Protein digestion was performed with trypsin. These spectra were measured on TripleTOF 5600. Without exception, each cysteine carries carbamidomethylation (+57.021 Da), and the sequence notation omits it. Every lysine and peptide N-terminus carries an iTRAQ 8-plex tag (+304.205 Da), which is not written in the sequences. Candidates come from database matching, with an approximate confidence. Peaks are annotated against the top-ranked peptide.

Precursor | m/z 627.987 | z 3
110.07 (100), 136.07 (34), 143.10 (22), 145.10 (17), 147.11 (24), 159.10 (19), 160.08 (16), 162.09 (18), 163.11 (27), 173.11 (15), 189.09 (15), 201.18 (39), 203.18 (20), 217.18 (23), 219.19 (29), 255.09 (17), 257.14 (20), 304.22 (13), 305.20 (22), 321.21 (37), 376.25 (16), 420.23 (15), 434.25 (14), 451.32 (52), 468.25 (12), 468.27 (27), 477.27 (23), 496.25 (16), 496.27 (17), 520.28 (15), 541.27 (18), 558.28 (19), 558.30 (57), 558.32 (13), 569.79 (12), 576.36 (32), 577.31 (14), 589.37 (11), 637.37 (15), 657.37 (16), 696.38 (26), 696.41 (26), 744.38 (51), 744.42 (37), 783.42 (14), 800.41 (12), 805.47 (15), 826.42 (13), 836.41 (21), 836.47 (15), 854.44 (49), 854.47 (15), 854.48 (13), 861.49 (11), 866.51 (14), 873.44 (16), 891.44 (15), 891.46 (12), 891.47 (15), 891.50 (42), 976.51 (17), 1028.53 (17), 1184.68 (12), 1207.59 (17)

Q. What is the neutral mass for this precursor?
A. Computed: 1880.939 Da. Method: (m/z − 1.00728) × 3.

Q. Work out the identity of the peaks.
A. 558.30: y5, 657.37: y6, 891.46: y8, 1028.53: y9, 468.27: b1, 696.38: b3, 783.42: b4, 854.47: b5, 496.27: b6 2+, 569.79: b7 2+, 854.44: b13 2+, 541.27: y5-NH3, 873.44: y8-H2O, 1207.59: b8-H2O, 110.07: immonium H, 136.07: immonium Y

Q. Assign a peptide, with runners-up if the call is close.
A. YIDSAHFSVPQGTR [99%]

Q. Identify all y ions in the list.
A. y5, y6, y8 and y9.

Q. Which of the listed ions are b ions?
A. b1, b3, b4, b5, b6, b7 and b13.

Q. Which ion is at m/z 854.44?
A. For m/z 854.44, the assignment is b13 2+: the first 13 residues (YIDSAHFSVPQGT), charge 2+.